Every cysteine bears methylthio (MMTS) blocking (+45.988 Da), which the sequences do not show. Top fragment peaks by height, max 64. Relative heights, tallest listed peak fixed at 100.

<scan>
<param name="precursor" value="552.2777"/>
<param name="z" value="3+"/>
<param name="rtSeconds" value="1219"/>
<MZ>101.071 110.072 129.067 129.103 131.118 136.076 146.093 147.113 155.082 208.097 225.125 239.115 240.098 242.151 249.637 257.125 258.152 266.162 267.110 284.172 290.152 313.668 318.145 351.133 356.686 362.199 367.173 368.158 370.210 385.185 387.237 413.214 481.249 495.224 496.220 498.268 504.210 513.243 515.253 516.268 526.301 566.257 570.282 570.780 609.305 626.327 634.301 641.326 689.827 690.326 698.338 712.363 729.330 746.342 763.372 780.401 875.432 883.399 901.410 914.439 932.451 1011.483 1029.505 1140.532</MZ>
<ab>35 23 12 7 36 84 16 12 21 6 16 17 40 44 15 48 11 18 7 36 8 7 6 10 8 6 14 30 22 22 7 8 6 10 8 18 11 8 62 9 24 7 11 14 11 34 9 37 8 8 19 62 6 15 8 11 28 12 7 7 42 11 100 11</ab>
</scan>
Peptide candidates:
- IQQQQPGYADLEHK	0.99
Chemical formula: C72H111N21O24 | Precursor mass error: +0.1 ppm | Bonds covered: 12 of 13 | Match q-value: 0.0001 | Protein match: Cytochrome b-c1 complex subunit 6, mitochondrial (QCR6, P00127) | Location: 107-120 | Order not shown by the fragments: I1-Q2
Peak assignments: y1 (147.11), y2 (284.17), y3 (413.21), y4 (526.30), y5 (641.33), y6 (712.36), y6(2+) (356.69), y7 (875.43), y8 (932.45), y9 (1029.51), y9(2+) (515.25), b2 (242.15), b3 (370.21), b4 (498.27), b5 (626.33), b7 (780.40), y1-H2O (129.10), y2-H2O (266.16), y8-H2O (914.44), y9-H2O (1011.48), y10-NH3 (1140.53), y10-H2O(2+) (570.28), y12-H2O(2+) (698.34), b2-NH3 (225.13), b5-NH3 (609.31), b7-NH3 (763.37), b13-NH3(2+) (746.34), PG internal (155.08), EH-CO internal (239.12), QQ internal (257.13), EH internal (267.11), PGY internal (318.15), QQQ internal (385.19), DLEH internal (495.22), PGYAD internal (504.21), QQQQ internal (513.24), imm Q (101.07), imm H (110.07), imm Y (136.08), y10-H2O(2+) M+1 (570.78)

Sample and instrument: Taxon: Saccharomyces cerevisiae. Digest: trypsin.